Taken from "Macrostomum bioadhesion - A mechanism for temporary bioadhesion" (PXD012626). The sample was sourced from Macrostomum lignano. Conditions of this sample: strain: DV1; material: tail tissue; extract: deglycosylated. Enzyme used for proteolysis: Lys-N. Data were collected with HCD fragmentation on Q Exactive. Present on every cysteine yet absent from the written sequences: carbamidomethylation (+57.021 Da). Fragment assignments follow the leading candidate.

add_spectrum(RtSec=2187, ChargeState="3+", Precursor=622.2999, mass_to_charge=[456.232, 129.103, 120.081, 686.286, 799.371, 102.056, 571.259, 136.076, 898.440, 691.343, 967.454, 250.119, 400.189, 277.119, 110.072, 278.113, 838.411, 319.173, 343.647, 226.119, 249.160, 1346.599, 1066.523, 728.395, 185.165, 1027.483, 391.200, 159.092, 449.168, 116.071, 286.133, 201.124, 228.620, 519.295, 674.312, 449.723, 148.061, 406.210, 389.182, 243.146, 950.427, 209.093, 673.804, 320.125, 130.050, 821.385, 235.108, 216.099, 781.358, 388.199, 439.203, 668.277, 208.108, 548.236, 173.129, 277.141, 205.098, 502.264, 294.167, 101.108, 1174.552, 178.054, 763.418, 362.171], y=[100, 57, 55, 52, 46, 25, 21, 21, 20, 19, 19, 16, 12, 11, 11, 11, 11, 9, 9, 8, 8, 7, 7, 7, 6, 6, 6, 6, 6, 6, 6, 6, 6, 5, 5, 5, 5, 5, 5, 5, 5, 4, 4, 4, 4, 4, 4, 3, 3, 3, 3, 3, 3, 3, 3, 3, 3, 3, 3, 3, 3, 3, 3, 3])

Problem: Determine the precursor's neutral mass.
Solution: 1863.878 Da, calculated as (m/z − 1.00728) × 3.

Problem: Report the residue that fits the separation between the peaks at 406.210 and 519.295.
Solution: It works out to 113.085, which fits leucine or isoleucine (L/I) (residue mass 113.084).

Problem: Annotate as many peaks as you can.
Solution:
mz,ion
101.108,a1
102.056,Imm-E
110.072,Imm-H
120.081,Imm-F
136.076,Imm-Y
226.119,b2-NH3
228.620,y4^2+
243.146,b2
250.119,internal-NY-CO
277.119,internal-FE
278.113,internal-NY
286.133,y5^2+
294.167,internal-HR
319.173,y3
320.125,internal-GDF
343.647,y6^2+
388.199,b3-H2O
389.182,b3-NH3
391.200,internal-NYI
400.189,y7^2+
406.210,b3
439.203,y4-NH3
449.168,internal-GDFE
449.723,y8^2+
456.232,y4
502.264,b4-NH3
519.295,b4
571.259,y5
668.277,y6-H2O
673.804,y12^2+
674.312,b6-NH3
686.286,y6
691.343,b6
781.358,y7-H2O
799.371,y7
821.385,b7-NH3
838.411,b7
898.440,y8
950.427,b8-NH3
967.454,b8
1027.483,y9
1066.523,b9
1174.552,y10
1346.599,y12

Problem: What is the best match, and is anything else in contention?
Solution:
1) KNYIGDFEVIDDHRSG - 99%

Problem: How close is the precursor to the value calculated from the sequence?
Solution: The calculated m/z equals 622.2990; accordingly, the error equals +1.5 ppm.

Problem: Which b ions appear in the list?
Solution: b2, b3, b4, b6, b7, b8 and b9.